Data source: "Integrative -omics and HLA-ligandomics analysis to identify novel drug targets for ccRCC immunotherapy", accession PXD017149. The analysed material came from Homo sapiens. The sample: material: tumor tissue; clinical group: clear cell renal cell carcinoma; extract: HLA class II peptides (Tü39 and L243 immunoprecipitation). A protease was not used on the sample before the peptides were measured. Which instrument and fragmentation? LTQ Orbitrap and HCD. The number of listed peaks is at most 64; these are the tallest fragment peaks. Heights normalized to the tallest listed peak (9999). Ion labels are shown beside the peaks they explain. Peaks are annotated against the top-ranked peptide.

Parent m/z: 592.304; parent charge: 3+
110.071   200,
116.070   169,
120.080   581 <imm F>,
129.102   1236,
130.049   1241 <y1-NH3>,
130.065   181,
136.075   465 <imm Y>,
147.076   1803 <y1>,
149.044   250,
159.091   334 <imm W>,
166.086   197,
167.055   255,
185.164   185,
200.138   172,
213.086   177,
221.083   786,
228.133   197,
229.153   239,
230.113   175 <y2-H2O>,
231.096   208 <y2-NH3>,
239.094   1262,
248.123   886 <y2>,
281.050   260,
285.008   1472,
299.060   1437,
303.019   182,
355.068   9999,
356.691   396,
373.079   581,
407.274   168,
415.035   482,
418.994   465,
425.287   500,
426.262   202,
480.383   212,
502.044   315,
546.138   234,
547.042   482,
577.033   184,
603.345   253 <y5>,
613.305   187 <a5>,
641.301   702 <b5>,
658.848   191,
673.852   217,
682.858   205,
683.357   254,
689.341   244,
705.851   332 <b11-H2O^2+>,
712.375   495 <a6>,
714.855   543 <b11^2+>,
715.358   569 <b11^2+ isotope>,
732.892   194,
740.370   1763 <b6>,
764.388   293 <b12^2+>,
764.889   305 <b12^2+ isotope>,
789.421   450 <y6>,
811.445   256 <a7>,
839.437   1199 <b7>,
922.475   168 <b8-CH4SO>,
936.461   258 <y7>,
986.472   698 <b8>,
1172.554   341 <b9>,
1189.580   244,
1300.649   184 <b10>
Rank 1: SSRFYVVM[Oxidation]WKQVTQ
Certainty: almost certain
Modified residues: oxidation on M8 | Monoisotopic mass: 1773.8872 Da | Intensity explained: 37% | Precursor neutral mass: 1773.890 Da | Order not shown by the fragments: S1-Y5